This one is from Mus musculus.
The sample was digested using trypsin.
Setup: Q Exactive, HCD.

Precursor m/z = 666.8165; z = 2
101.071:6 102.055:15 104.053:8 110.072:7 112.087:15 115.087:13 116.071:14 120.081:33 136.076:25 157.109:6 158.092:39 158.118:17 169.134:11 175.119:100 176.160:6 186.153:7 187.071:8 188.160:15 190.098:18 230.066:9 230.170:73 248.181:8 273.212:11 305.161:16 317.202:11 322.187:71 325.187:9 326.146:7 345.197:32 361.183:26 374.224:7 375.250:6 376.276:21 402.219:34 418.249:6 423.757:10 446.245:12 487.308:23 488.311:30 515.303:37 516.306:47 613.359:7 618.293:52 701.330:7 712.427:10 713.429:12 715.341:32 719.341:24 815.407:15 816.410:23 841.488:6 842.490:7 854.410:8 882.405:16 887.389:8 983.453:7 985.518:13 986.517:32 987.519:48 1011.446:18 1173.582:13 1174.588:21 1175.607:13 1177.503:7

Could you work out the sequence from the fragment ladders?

Charge 2+ and m/z 666.8165 put the neutral mass of the precursor at 1331.618 Da.

From a start of water plus a proton (19.018), the y ions read from the C-terminal end:
y1 175.119: +156.101 = R
y2 322.187: +147.068 = F
y? 715.341: +393.154 = an unread stretch
y? 887.389: +172.048 = tentatively D + G, order unknown
What remains between the final y ion and the whole peptide (MH+)? 445.24 = tentatively D + T, or E + S, after taking off the terminal +229.16, order unknown

b series read N-terminus first; origin at a proton (1.007):
b1 317.202: +316.195 = S with the terminal +229.16
b2 446.245: +129.043 = E
b4 618.293: +172.048 = tentatively D + G, order unknown
b5 719.341: +101.048 = T
b6 882.405: +163.064 = Y
b7 1011.446: +129.041 = E
Spacing between the final b ion and MH+ minus water: 303.17 = tentatively F + R, order unknown

These steps get as far as (tmt)-SE(172.048 Da)TYEFR, leaving the gaps open.

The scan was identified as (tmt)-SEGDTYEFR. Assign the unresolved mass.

Gap 172.048 -> GD (172.048)
Peptide mass: 1331.620 Da (calculated).

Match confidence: very strong, 99%
Fragment ions: E immonium 102.055, R-NH3 immonium 112.087, F immonium 120.081, Y immonium 136.076, y1-H2O+ 157.109, y1-NH3+ 158.092, y1+ 175.119, tag ion 230.170, y2-NH3+ 305.161, b1+ 317.202, y2+ 322.187, a2+ 418.249, b2+ 446.245, b4+ 618.293, b5-H2O+ 701.330, y5+ 715.341, b5+ 719.341, a6+ 854.410, b6+ 882.405, y7+ 887.389, a7+ 983.453, b7+ 1011.446